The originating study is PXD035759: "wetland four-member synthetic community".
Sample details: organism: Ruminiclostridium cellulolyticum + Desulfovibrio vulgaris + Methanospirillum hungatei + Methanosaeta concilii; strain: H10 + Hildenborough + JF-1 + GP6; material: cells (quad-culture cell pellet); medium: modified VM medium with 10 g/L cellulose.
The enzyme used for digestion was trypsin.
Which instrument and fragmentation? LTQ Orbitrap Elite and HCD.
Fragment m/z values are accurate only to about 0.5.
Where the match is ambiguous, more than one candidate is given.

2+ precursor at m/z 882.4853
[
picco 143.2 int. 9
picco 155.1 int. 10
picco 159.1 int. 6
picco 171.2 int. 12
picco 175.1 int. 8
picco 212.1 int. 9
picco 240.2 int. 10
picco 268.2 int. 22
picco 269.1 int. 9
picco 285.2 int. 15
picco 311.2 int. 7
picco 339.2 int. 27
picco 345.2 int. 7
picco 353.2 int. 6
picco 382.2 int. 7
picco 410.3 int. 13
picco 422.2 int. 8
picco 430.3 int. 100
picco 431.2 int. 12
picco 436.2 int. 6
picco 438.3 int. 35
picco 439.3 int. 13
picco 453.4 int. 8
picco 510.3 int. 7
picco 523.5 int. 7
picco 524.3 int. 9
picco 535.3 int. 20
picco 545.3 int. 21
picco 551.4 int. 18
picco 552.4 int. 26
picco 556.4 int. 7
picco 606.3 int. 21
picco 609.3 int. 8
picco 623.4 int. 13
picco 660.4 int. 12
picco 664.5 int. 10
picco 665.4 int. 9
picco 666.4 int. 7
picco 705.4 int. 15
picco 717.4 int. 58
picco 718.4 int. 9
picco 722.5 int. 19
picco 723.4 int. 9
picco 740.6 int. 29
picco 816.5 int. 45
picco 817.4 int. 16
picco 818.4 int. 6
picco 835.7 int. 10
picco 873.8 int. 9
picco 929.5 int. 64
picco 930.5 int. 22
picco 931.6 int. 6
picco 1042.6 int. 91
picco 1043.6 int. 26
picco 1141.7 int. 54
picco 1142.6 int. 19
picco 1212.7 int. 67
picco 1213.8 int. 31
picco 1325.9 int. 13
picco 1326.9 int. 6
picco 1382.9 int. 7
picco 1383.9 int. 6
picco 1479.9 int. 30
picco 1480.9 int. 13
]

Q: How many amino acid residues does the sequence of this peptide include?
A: 18 residues long.

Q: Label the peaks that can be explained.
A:
- y1, 175.1
- y4, 430.3
- y5, 545.3
- y6, 660.4
- y7, 717.4
- y8, 816.5
- y9, 929.5
- y10, 1042.6
- y11, 1141.7
- y12, 1212.7
- y13, 1325.9
- y14, 1382.9
- y15, 1479.9
- y15^2, 740.6
- b2, 171.2
- b3, 285.2
- b4, 382.2
- b5, 439.3
- b6, 552.4
- b7, 623.4
- b8, 722.5
- b9, 835.7
- b3-17, 268.2
- b5-17, 422.2
- b6-17, 535.3
- b7-17, 606.3
- b8-17, 705.4
- a2, 143.2
- a6, 524.3
- precursor-18^2, 873.8
- y4 isotope, 431.2
- y7 isotope, 718.4
- b8 isotope, 723.4
- y8 isotope, 817.4
- y9 isotope, 930.5
- y10 isotope, 1043.6
- y11 isotope, 1142.6
- y12 isotope, 1213.8
- y13 isotope, 1326.9
- y14 isotope, 1383.9
- y15 isotope, 1480.9

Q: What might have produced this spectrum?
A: GINPGLAVIIVGDDPASR
Match probability: 0.99

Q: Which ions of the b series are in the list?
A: b2, b3, b4, b5, b6, b7, b8 and b9.

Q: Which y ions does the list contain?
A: y1, y4, y5, y6, y7, y8, y9, y10, y11, y12, y13, y14 and y15.